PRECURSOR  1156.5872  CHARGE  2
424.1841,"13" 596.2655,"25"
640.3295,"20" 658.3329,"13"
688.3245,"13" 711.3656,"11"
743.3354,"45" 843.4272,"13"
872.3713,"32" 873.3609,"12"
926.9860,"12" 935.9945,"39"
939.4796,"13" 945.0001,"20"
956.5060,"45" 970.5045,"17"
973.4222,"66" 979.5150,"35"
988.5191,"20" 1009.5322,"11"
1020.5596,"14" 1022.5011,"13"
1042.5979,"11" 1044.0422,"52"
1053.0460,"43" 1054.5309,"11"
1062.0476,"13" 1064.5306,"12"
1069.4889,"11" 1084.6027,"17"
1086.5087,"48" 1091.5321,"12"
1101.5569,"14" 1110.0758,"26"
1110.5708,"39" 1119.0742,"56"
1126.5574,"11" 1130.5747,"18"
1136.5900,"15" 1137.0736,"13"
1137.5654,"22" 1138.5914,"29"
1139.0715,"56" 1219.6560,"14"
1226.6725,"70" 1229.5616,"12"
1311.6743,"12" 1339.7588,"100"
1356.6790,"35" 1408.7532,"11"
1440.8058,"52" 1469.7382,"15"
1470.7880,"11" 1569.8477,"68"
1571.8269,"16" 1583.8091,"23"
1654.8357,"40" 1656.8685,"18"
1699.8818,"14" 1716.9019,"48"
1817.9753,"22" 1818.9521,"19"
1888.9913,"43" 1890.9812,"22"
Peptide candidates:
#1 ALSDATVANLKAALTEFTASFNG	0.99
Modified residues: none; Elemental formula: C102H162N26O35; Error: -4.2 ppm; Explained intensity: 73%; Measured neutral mass: 2311.160 Da
Assignments: 424.18 is y4, 596.27 is y6, 640.33 is b7-H2O, 658.33 is b7, 711.37 is b8-H2O, 743.34 is y7, 843.43 is b9, 872.37 is y8, 935.99 is b19-H2O 2+, 939.48 is b10-NH3, 945.00 is b19 2+, 956.51 is b10, 973.42 is y9, 979.52 is b20-H2O 2+, 988.52 is b20 2+, 1053.05 is b21-H2O 2+, 1062.05 is b21 2+, 1064.53 is y21 2+, 1069.49 is y10-NH3, 1084.60 is b11, 1086.51 is y10, 1110.08 is b22-H2O 2+, 1110.57 is b22-NH3 2+, 1119.07 is b22 2+, 1138.59 is b12-NH3, 1226.67 is b13, 1339.76 is b14, 1356.68 is y13, 1440.81 is b15, 1469.74 is y14, 1569.85 is b16, 1583.81 is y15, 1654.84 is y16, 1699.88 is b17-NH3, 1716.90 is b17, 1817.98 is b18, 1888.99 is b19

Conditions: The digestion used trypsin. The spectra come from LTQ Orbitrap Velos, and fragmentation was by CID.